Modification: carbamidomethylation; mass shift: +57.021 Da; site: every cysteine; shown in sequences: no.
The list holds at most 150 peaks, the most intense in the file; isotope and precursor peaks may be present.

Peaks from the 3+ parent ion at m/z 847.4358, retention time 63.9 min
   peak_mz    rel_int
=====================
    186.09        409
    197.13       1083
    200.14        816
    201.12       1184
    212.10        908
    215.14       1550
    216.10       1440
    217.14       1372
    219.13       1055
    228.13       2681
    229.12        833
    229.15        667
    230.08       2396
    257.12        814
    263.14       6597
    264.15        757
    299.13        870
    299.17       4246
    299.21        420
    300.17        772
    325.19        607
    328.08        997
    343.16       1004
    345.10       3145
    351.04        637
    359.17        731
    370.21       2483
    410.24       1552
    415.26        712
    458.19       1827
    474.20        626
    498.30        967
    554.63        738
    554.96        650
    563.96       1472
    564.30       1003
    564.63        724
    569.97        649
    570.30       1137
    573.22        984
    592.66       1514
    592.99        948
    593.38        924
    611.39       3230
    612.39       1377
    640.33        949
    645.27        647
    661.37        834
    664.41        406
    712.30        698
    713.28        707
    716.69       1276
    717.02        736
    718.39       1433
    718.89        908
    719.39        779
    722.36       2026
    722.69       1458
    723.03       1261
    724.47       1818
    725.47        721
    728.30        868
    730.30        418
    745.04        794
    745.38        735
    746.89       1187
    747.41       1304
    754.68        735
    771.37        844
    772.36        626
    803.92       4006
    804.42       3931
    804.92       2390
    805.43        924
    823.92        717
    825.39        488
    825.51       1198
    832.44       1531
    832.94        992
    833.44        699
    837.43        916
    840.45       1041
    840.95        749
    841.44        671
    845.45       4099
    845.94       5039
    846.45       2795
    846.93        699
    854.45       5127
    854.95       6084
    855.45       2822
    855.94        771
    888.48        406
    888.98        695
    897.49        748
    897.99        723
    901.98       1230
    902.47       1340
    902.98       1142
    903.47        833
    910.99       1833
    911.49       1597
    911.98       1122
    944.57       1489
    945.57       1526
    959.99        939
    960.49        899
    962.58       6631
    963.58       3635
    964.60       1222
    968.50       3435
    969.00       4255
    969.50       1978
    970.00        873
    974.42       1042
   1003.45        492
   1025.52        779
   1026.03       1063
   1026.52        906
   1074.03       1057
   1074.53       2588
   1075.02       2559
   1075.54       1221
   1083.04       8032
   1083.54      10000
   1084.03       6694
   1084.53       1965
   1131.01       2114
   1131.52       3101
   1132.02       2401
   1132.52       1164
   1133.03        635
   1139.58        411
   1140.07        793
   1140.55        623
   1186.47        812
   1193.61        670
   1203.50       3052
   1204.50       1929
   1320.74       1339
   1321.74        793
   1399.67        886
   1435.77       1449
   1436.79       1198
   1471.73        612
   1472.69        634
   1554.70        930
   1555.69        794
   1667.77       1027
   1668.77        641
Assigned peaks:
y2 +ML	263.14
b2 +IN	228.13
b3 +A	299.17
b4 +A	370.21
b5 +K	498.30
b6 +I	611.39
b7 +I	724.47
b8 +T	825.51
b9 +H	962.58
b12 +PNF	1320.74
b13 +N[Deamidated]	1435.77
b13 2+	718.39
b14 2+ +G	746.89
b15 2+ +N	803.92
b16 2+ +T	854.45
b17 2+ +L	910.99
b18 2+ +D	968.50
b19 2+ +N	1025.52
b20 2+ +D	1083.04
b21 2+ +I	1139.58
b6-H2O	593.38
b9-H2O	944.57
b16-H2O 2+	845.45
b17-H2O 2+	901.98
b18-NH3 2+	959.99
b20-H2O 2+	1074.03
b20-NH3 2+	1074.53
a2	200.14
internal NA	186.09
internal IT-H2O	197.13
internal LD-CO	201.12
internal PN	212.10
internal IT	215.14
internal NT	216.10
internal LD	229.12
internal DN	230.08
internal NAA	257.12
internal LDN	343.16
internal DND	345.10
internal PNF	359.17
internal LDND	458.19
internal PNFN[Deamidated]	474.20
internal PNFN[Deamidated]GN	645.27
y2 isotope	264.15
b3 isotope	300.17
b6 isotope	612.39
b13 2+ isotope	718.89
b13 2+ 2nd isotope	719.39
b7 isotope	725.47
b15 2+ isotope	804.42
b15 2+ 2nd isotope	804.92
b15 2+ 3rd isotope	805.43
b16 2+ isotope	854.95
b16 2+ 2nd isotope	855.45
b16 2+ 3rd isotope	855.94
b17-H2O 2+ isotope	902.47
b17-H2O 2+ 2nd isotope	902.98
b17 2+ isotope	911.49
b9-H2O isotope	945.57
b18-NH3 2+ isotope	960.49
b9 isotope	963.58
b18 2+ isotope	969.00
b18 2+ 2nd isotope	969.50
b18 2+ 3rd isotope	970.00
b19 2+ isotope	1026.03
b19 2+ 2nd isotope	1026.52
b20-NH3 2+ isotope	1075.02
b20 2+ isotope	1083.54
b20 2+ 2nd isotope	1084.03
b20 2+ 3rd isotope	1084.53
b21 2+ isotope	1140.07
b12 isotope	1321.74
Ranked matches: {"INAAKIITHPNFN[Deamidated]GNTLDNDIML": 0.85, "INAAKIITHPN[Deamidated]FNGNTLDNDIML": 0.10}
Modifications: deamidation on N13
Chemical formula: C111H178N30O36S
Calculated monoisotopic mass: 2539.2741 Da
Error: +4.5 ppm
Bond coverage: 18 of 22
Protein: Trypsin (P00761)
Organism: Sus scrofa
Precursor neutral mass: 2539.286 Da
Residues whose order the peaks leave open: I1-N2, P10-F12, M22-L23

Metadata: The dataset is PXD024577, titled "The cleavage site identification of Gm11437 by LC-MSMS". The sample under study is from Mus musculus. Peptides were generated by digestion with chymotrypsin. The mass spectrometer was Q Exactive.